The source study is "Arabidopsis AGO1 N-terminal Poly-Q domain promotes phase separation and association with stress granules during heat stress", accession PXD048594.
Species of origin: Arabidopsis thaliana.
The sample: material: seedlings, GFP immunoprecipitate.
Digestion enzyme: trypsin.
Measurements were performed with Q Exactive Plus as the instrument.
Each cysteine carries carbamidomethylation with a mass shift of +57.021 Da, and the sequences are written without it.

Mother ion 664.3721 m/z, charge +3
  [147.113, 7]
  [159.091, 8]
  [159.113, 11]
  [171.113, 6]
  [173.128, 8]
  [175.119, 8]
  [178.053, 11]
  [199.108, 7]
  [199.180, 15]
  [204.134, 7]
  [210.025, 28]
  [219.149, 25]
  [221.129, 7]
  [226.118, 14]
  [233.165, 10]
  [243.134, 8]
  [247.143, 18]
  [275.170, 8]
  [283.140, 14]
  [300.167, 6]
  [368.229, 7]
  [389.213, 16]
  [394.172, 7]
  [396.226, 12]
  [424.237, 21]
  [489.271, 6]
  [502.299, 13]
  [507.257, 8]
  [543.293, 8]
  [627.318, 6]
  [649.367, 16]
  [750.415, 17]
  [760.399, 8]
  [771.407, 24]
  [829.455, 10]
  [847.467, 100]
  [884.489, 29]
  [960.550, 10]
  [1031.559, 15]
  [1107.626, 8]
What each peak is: 147.113: y1; 171.113: internal GL; 199.108: internal PT; 204.134: y2; 219.149: a2; 226.118: internal PQ; 243.134: internal IE; 247.143: b2; 275.170: y3; 283.140: internal PQG; 389.213: y4; 396.226: internal PQGL; 424.237: y8 2+; 489.271: b4; 502.299: y5; 543.293: internal PQGLF; 649.367: y6; 750.415: y7; 771.407: b7; 829.455: y8-H2O; 847.467: y8; 884.489: b8; 960.550: y9; 1031.559: b9; 1107.626: y10
Peptide call: FVIEPQGLFLPTFLNAGK
Posterior probability: 99%
Other contenders: none close
Modifications: none; Elemental formula: C97H147N21O24; Mass error: +0.8 ppm; Share of listed intensity explained: 74%; Bond coverage: 13 of 17; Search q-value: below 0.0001; Protein: 12S seed storage protein CRB (CRB, P15456); Location: 71-88; Organism: Arabidopsis thaliana